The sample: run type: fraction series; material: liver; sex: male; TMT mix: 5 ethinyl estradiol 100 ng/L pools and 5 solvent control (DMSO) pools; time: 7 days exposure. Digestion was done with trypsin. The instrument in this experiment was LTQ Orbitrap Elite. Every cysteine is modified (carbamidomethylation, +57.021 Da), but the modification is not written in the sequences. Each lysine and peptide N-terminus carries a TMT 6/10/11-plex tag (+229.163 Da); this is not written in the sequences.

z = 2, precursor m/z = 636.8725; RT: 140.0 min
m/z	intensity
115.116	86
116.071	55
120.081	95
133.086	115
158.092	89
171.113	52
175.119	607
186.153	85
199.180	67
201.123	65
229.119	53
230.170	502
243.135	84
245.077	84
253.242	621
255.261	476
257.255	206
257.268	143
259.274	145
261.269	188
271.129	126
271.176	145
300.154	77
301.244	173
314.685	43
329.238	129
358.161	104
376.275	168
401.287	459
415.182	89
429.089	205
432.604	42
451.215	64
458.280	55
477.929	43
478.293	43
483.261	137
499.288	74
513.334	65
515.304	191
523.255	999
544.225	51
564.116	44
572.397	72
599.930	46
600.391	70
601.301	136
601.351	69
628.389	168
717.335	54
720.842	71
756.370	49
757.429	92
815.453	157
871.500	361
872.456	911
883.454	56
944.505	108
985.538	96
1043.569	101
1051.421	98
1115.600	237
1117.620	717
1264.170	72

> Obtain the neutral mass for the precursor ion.
1271.730 Da. Working: subtract the proton mass 1.00728 from the m/z, then multiply by 2.

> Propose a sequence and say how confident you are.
{"VEGLEDILR": "very high"}

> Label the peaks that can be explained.
158.09 is y1-NH3, 175.12 is y1, 230.17 is tag ion, 271.18 is y2-NH3, 300.15 is internal EGL, 301.24 is a1, 329.24 is b1, 358.16 is internal LED, 401.29 is y3, 415.18 is internal GLED, 458.28 is b2, 499.29 is y4-NH3, 515.30 is b3, 600.39 is a4, 628.39 is b4, 757.43 is b5, 872.46 is b6, 944.51 is y8, 985.54 is b7

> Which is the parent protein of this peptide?
Sepiapterin reductase (A0A3Q2CKN0), residues 78 to 86.